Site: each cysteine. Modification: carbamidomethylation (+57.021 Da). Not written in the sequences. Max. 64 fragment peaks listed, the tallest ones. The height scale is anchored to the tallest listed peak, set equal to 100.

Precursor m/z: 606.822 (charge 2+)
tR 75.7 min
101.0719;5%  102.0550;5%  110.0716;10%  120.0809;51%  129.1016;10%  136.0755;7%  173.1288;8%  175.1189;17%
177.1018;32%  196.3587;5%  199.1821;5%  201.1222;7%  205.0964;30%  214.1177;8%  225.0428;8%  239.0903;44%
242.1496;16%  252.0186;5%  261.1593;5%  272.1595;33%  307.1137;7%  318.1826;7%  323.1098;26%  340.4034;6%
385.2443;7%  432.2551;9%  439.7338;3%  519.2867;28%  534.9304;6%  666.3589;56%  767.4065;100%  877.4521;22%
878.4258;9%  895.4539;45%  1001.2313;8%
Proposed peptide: GFLQTFSSAVR
Confidence: 99%
Chemical formula: C55H85N15O16 | Intensity explained: 67% | Backbone bonds with an ion: 7 of 10 | From protein: Dynein heavy chain at 16F (Dhc16F, Q9VWZ3) | Location: 2189-2199 | Organism: Drosophila melanogaster | Neutral mass: 1211.629 Da
Peak identities: 175.1189 y1; 432.2551 y4; 519.2867 y5; 666.3589 y6; 767.4065 y7; 895.4539 y8; 205.0964 b2; 318.1826 b3; 877.4521 y8-H2O; 878.4258 y8-NH3; 177.1018 a2; 242.1496 internal-LQ; 261.1593 internal-FL; 101.0719 Imm-Q; 120.0809 Imm-F

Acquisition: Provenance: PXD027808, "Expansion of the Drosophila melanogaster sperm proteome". The specimen is from Drosophila melanogaster. Conditions of this sample: strain: w1118; material: sperm from seminal vesicles; time: 7 days old; medium: cornmeal medium. Cleaved with trypsin. The mass spectrometer used for acquisition was Q Exactive.